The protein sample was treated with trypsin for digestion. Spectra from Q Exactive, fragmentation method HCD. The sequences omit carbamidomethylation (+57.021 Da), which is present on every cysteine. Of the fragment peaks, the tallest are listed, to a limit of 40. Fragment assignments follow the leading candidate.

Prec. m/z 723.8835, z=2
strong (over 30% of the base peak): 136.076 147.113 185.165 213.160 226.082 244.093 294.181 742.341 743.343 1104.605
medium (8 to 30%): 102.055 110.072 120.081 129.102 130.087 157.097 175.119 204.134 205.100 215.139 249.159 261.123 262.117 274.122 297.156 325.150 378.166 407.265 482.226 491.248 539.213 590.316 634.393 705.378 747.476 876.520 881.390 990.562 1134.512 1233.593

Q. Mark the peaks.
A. 147.113 -> y1 +K, 294.181 -> y2 +F, 407.265 -> y3 +L, 634.393 -> y5 +NI, 747.476 -> y6 +I, 876.520 -> y7 +E, 990.562 -> y8 +N, 1104.605 -> y9 +N, 244.093 -> b2 +EN, 129.102 -> y1-18, 130.087 -> y1-17, 226.082 -> b2-18, 325.150 -> b3-18, 102.055 -> a1, 120.081 -> immonium F

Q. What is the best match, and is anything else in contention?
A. ENVNNEINILFK
Conf.: 0.99

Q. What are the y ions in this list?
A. y1, y2, y3, y5, y6, y7, y8 and y9.

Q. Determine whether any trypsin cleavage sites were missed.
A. No.

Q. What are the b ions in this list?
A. b2.